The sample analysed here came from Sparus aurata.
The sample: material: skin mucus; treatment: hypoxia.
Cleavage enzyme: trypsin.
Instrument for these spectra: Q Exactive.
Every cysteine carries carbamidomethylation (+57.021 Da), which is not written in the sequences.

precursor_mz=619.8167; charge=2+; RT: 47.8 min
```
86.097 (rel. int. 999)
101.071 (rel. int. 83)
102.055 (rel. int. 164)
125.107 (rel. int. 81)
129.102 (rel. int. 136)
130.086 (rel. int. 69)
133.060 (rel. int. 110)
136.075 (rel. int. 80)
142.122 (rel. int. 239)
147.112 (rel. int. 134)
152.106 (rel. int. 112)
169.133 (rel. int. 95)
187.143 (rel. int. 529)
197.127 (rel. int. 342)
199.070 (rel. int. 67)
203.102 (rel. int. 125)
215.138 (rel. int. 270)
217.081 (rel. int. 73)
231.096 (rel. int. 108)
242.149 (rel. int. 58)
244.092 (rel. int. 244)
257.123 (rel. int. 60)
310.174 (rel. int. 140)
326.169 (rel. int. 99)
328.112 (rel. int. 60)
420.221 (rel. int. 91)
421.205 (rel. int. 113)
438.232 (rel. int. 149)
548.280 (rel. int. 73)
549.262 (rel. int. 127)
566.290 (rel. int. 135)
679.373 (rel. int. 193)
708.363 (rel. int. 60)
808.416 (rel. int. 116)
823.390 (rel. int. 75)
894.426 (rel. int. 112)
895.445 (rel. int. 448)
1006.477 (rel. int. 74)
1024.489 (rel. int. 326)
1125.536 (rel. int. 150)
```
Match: LTESELQQYK, probability 99%
Formula: C54H87N13O20; Monoisotopic mass: 1237.6190 Da; Precursor error: -0.1 ppm; Bonds covered: 9 of 9; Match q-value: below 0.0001; Protein: Envoplakin a (evpla, A0A671YGU6); Location: 1730-1739; Species: Sparus aurata; Precursor neutral mass: 1237.619 Da
Fragment assignments:
```
86.097 (rel. int. 999) L/I immonium
101.071 (rel. int. 83) Q immonium
102.055 (rel. int. 164) E immonium
125.107 (rel. int. 81) n/a
129.102 (rel. int. 136) y1-18
130.086 (rel. int. 69) y1-17
133.060 (rel. int. 110) n/a
136.075 (rel. int. 80) Y immonium
142.122 (rel. int. 239) n/a
147.112 (rel. int. 134) y1
152.106 (rel. int. 112) n/a
169.133 (rel. int. 95) n/a
187.143 (rel. int. 529) a2
197.127 (rel. int. 342) b2-18
199.070 (rel. int. 67) internal-ES-18
203.102 (rel. int. 125) internal-TE-28
215.138 (rel. int. 270) b2
217.081 (rel. int. 73) internal-ES
231.096 (rel. int. 108) internal-TE
242.149 (rel. int. 58) internal-LQ
244.092 (rel. int. 244) n/a
257.123 (rel. int. 60) internal-QQ
310.174 (rel. int. 140) y2
326.169 (rel. int. 99) b3-18
328.112 (rel. int. 60) n/a
420.221 (rel. int. 91) y3-18
421.205 (rel. int. 113) y3-17
438.232 (rel. int. 149) y3
548.280 (rel. int. 73) y4-18
549.262 (rel. int. 127) y4-17
566.290 (rel. int. 135) y4
679.373 (rel. int. 193) y5
708.363 (rel. int. 60) n/a
808.416 (rel. int. 116) y6
823.390 (rel. int. 75) n/a
894.426 (rel. int. 112) n/a
895.445 (rel. int. 448) y7
1006.477 (rel. int. 74) y8-18
1024.489 (rel. int. 326) y8
1125.536 (rel. int. 150) y9
```